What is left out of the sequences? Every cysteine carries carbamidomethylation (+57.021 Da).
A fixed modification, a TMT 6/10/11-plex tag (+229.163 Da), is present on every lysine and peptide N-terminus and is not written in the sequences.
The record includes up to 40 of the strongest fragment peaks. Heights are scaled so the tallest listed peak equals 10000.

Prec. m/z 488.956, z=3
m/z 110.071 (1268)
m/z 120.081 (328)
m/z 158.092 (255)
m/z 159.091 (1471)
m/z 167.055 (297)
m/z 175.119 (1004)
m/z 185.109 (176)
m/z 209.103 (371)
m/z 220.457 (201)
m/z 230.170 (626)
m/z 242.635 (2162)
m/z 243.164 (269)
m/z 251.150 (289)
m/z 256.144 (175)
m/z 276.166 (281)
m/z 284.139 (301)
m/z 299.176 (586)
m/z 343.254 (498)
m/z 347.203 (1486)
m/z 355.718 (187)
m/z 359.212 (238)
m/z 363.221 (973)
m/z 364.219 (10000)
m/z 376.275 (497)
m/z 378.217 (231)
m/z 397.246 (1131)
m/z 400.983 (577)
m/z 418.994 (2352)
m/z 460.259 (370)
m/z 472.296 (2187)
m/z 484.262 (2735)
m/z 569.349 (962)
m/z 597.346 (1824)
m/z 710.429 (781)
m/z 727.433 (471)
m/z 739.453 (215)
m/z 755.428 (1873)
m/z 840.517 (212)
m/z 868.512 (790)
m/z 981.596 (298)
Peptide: LEPWLLHATR
Probability: 0.99
Lower-ranked matches: -
Modified residues: only the fixed ones
Calculated mass: 1463.8452 Da
Matched intensity: 56%
Bond coverage: 9 of 9
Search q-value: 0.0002
Protein: Formate dehydrogenase accessory protein FdhE (fdhE, A0A6P1ZDB5)
Position in protein: 79-88
Order not shown by the fragments: none
Annotated peaks: 175.12 y1 | 276.17 y2 | 347.20 y3 | 484.26 y4 | 242.64 y4^2+ | 597.35 y5 | 299.18 y5^2+ | 710.43 y6 | 355.72 y6^2+ | 343.25 b1 | 472.30 b2 | 569.35 b3 | 755.43 b4 | 868.51 b5 | 981.60 b6 | 158.09 y1-NH3 | 727.43 a4 | 840.52 a5 | 209.10 internal-HA | 251.15 internal-LH | 256.14 internal-PW-CO | 284.14 internal-PW | 110.07 imm H | 159.09 imm W | 230.17 whole tag

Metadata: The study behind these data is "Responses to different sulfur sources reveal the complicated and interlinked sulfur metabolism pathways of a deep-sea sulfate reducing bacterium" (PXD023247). The sample is from Oceanidesulfovibrio marinus. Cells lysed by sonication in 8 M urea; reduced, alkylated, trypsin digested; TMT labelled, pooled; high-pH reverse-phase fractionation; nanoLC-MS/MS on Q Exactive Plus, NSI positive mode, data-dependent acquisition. Experimental condition: run type: fraction series; strain: CS1; material: cells. The sample was digested using trypsin. Instrument: Q Exactive Plus, HCD.